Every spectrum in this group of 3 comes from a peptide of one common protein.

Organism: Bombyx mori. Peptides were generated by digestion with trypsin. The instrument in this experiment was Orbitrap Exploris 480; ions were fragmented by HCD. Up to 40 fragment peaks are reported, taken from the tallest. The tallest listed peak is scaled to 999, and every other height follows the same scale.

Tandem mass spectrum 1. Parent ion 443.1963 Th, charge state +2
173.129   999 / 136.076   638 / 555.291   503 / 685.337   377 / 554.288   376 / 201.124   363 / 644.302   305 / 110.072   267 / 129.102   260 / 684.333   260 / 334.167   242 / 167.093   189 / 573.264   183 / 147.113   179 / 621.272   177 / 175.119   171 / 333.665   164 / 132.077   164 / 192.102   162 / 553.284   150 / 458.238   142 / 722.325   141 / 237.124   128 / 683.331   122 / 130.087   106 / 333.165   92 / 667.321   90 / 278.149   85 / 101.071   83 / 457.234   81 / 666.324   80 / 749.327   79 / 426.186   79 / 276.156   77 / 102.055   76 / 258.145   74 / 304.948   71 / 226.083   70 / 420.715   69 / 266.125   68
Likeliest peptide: YTSEEEK [98%]
Matched peaks:
imm. E: 102.055
y1-H2O+: 129.102
y1-NH3+: 130.087
imm. Y: 136.076
y1+: 147.113
a2+: 237.124
y2-H2O+: 258.145
y2+: 276.156
y5+: 621.272
y6+: 722.325

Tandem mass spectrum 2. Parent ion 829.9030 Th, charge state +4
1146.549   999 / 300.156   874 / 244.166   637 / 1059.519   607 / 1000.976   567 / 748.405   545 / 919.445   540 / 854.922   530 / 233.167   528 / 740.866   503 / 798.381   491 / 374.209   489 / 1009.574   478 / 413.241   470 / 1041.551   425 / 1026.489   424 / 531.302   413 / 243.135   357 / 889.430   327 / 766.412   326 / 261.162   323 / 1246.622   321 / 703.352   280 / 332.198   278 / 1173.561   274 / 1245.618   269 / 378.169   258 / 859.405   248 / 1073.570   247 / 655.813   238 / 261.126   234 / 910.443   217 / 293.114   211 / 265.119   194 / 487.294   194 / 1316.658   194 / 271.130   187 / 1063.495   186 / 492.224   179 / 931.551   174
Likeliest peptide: LPYIFGGPLDNEYEIDGLHFHWGDKNNR [98%]
Matched peaks:
int IF-CO: 233.167
int EI: 243.135
int PY: 261.126
int IF: 261.162
int EY-CO: 265.119
int EY: 293.114
b3+: 374.209
b4+: 487.294
y4+: 531.302
y10++: 655.813
y6+: 703.352
y12++: 740.866
b7+: 748.405
y13++: 798.381
y14++: 854.922
y7+: 889.430
y15-H2O++: 910.443
y15++: 919.445
y16++: 1000.976
y8+: 1026.489
b10+: 1073.570
y9+: 1173.561
b12+: 1316.658

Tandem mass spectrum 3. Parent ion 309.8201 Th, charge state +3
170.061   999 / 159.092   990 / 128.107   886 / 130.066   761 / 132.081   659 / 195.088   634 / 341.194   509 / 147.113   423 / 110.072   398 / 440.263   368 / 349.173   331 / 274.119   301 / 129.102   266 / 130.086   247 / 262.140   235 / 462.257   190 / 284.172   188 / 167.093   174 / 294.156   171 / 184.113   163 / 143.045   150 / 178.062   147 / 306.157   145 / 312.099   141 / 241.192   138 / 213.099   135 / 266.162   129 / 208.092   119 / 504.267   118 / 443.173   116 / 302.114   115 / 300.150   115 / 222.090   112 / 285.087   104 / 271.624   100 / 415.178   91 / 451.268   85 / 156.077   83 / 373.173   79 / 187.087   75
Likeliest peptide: WDWVGHK [99%]
Matched peaks:
imm. H: 110.072
y1-H2O+: 129.102
y1-NH3+: 130.086
y1+: 147.113
imm. W: 159.092
y2-H2O+: 266.162
a2+: 274.119
y2+: 284.172
int VGH: 294.156
b2+: 302.114
y3+: 341.194
y4+: 440.263

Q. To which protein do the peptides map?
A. Alpha-carbonic anhydrase domain-containing protein (101738069, A0A8R2AKQ6).

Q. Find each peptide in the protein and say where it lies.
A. YTSEEEK (92-98), LPYIFGGPLDNEYEIDGLHFHWGDKNNR (103-130), WDWVGHK (303-309).

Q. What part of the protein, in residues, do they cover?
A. The protein has 320 residues and they cover 42 of them (13%).